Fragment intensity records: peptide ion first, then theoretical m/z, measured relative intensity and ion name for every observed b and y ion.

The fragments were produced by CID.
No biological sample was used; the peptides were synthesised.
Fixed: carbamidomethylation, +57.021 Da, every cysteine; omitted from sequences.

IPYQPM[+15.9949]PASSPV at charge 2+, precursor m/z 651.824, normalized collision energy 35
-----
211.144,0.001 (b(2))
215.139,0.479 (y(2))
302.171,0.458 (y(3))
374.207,0.015 (b(3))
389.203,0.093 (y(4))
460.240,0.006 (y(5))
502.266,0.100 (b(4))
557.293,0.307 (y(6))
599.319,0.012 (b(5))
704.328,0.003 (y(7))
746.354,0.343 (b(6))
801.381,0.125 (y(8))
843.407,0.004 (b(7))
914.444,0.348 (b(8))
929.440,0.018 (y(9))
1001.476,0.895 (b(9))
1088.508,1.000 (b(10))
1092.503,0.001 (y(10))
1185.561,0.001 (b(11))
1189.556,0.001 (y(11))
-----

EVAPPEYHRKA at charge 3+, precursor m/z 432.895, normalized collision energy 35
-----
187.629,0.001 (y(3)²⁺)
218.150,0.001 (y(2))
229.118,0.007 (b(2))
256.159,0.002 (y(4)²⁺)
300.155,0.001 (b(3))
337.690,0.018 (y(5)²⁺)
397.208,0.004 (b(4))
402.212,0.011 (y(6)²⁺)
450.738,0.205 (y(7)²⁺)
462.217,0.001 (b(8)²⁺)
499.264,1.000 (y(8)²⁺)
511.310,0.001 (y(4))
534.783,0.195 (y(9)²⁺)
540.267,0.001 (b(9)²⁺)
584.317,0.001 (y(10)²⁺)
623.304,0.001 (b(6))
674.373,0.001 (y(5))
803.416,0.001 (y(6))
900.469,0.001 (y(7))
-----

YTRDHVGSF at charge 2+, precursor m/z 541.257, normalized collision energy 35
-----
166.086,0.184 (y(1))
253.118,0.155 (y(2))
265.118,0.033 (b(2))
273.637,0.013 (y(5)²⁺)
310.140,0.104 (y(3))
337.156,0.082 (b(5)²⁺)
386.690,0.568 (b(6)²⁺)
409.201,0.254 (y(7)²⁺)
409.208,0.254 (y(4))
415.201,0.483 (b(7)²⁺)
421.219,0.070 (b(3))
458.717,1.000 (b(8)²⁺)
459.725,0.179 (y(8)²⁺)
536.246,0.087 (b(4))
546.267,0.010 (y(5))
-----

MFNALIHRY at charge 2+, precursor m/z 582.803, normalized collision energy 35
-----
182.081,0.026 (y(1))
279.116,0.153 (b(2))
338.182,0.411 (y(2))
351.208,0.028 (y(5)²⁺)
386.727,0.025 (y(6)²⁺)
393.159,0.235 (b(3))
414.215,0.008 (b(7)²⁺)
443.748,0.350 (y(7)²⁺)
464.196,0.249 (b(4))
475.241,0.998 (y(3))
492.266,1.000 (b(8)²⁺)
517.283,0.204 (y(8)²⁺)
577.280,0.028 (b(5))
588.325,0.480 (y(4))
690.364,0.106 (b(6))
701.409,0.569 (y(5))
772.446,0.315 (y(6))
827.423,0.227 (b(7))
886.489,0.419 (y(7))
983.524,0.028 (b(8))
1033.558,0.062 (y(8))
-----

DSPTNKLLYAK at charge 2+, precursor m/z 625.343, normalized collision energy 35
-----
203.066,0.003 (b(2))
218.150,0.024 (y(2))
300.119,0.001 (b(3))
381.213,0.057 (y(3))
401.167,0.003 (b(4))
425.263,0.004 (y(7)²⁺)
435.240,0.003 (b(8)²⁺)
475.787,0.020 (y(8)²⁺)
494.297,0.042 (y(4))
516.772,0.017 (b(9)²⁺)
524.313,0.777 (y(9)²⁺)
567.830,1.000 (y(10)²⁺)
607.381,0.125 (y(5))
643.305,0.005 (b(6))
735.476,0.035 (y(6))
756.389,0.024 (b(7))
849.519,0.047 (y(7))
869.473,0.047 (b(8))
950.567,0.029 (y(8))
1032.536,0.038 (b(9))
1047.620,0.041 (y(9))
1103.573,0.040 (b(10))
1134.652,0.001 (y(10))
-----

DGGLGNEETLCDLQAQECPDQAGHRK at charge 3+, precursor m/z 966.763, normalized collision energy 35
-----
284.669,0.004 (y(5)²⁺)
303.214,0.005 (y(2))
343.161,0.030 (b(4))
348.699,0.038 (y(6)²⁺)
400.183,0.020 (b(5))
406.212,0.008 (y(7)²⁺)
440.273,0.020 (y(3))
454.738,0.072 (y(8)²⁺)
497.294,0.073 (y(4))
514.226,0.023 (b(6))
534.754,0.062 (y(9)²⁺)
568.331,0.044 (y(5))
599.275,0.055 (y(10)²⁺)
643.268,0.038 (b(7))
663.304,0.085 (y(11)²⁺)
696.390,0.096 (y(6))
698.823,0.215 (y(12)²⁺)
762.852,0.120 (y(13)²⁺)
772.311,0.040 (b(8))
811.417,0.032 (y(7))
819.394,0.314 (y(14)²⁺)
873.358,0.046 (b(9))
876.908,0.129 (y(15)²⁺)
908.470,0.084 (y(8))
956.923,0.320 (y(16)²⁺)
986.443,0.025 (b(10))
1013.465,0.291 (y(17)²⁺)
1063.989,0.610 (y(18)²⁺)
1068.500,0.028 (y(9))
1128.510,0.625 (y(19)²⁺)
1146.473,0.024 (b(11))
1193.031,0.409 (y(20)²⁺)
1197.543,0.019 (y(10))
1250.053,0.319 (y(21)²⁺)
1261.500,0.082 (b(12))
1278.564,1.000 (y(22)²⁺)
1298.537,0.009 (b(24)²⁺)
1335.106,0.049 (y(23)²⁺)
1363.616,0.029 (y(24)²⁺)
1374.584,0.024 (b(13))
1376.588,0.014 (b(25)²⁺)
1396.639,0.008 (y(12))
1502.643,0.022 (b(14))
1524.697,0.004 (y(13))
1573.680,0.022 (b(15))
1637.781,0.010 (y(14))
1701.738,0.010 (b(16))
1830.781,0.023 (b(17))
1990.812,0.008 (b(18))
-----

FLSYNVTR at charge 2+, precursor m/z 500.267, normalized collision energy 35
-----
175.119,0.013 (y(1))
245.143,0.001 (y(4)²⁺)
261.160,0.431 (b(2))
276.167,0.067 (y(2))
326.674,0.001 (y(5)²⁺)
348.192,0.076 (b(3))
370.190,0.024 (y(6)²⁺)
375.235,0.040 (y(3))
426.732,0.019 (y(7)²⁺)
489.278,0.091 (y(4))
511.255,0.007 (b(4))
625.298,0.012 (b(5))
652.341,0.151 (y(5))
724.366,0.021 (b(6))
739.373,1.000 (y(6))
825.414,0.011 (b(7))
852.457,0.038 (y(7))
-----